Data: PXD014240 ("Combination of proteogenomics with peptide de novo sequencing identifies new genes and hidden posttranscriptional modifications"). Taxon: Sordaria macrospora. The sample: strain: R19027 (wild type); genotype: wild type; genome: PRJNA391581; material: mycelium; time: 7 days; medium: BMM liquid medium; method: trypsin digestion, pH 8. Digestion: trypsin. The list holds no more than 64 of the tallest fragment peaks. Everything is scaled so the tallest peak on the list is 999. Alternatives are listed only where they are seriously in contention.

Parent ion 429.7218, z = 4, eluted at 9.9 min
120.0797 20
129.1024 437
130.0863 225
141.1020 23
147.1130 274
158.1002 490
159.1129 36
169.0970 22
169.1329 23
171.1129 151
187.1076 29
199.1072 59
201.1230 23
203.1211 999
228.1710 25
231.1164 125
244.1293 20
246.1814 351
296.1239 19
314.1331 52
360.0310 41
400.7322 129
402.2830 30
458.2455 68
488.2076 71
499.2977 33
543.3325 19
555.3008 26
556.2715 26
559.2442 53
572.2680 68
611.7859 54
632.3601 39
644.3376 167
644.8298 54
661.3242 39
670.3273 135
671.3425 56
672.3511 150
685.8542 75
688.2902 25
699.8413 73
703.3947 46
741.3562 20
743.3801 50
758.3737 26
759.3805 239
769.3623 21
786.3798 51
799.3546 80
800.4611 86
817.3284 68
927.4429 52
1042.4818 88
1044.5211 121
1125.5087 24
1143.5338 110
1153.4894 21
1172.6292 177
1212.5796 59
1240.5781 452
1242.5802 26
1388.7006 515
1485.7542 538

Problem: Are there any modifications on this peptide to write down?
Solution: Nope.

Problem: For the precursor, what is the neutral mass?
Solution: In daltons, 1714.858, from (m/z − 1.00728) × 4.

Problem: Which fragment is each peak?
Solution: 147.1130 -> y1 +K | 246.1814 -> y2 +V | 800.4611 -> y7 | 400.7322 -> y7++ | 458.2455 -> y8++ +D | 1044.5211 -> y9 +E | 1172.6292 -> y10 +K | 644.3376 -> y11++ +D | 1388.7006 -> y12 +T | 1485.7542 -> y13 +P | 743.3801 -> y13++ | 231.1164 -> b2 +MV | 129.1024 -> y1-H2O | 130.0863 -> y1-NH3 | 228.1710 -> y2-H2O | 685.8542 -> y12-H2O++ | 203.1211 -> a2 | 141.1020 -> internal PA-CO | 169.0970 -> internal PA | 171.1129 -> internal PT-CO | 199.1072 -> internal PT | 244.1293 -> internal DK | 296.1239 -> internal PTD-H2O | 314.1331 -> internal PTD

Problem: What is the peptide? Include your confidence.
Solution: MVPTDKEDRPATEVK
Probability correct: 99%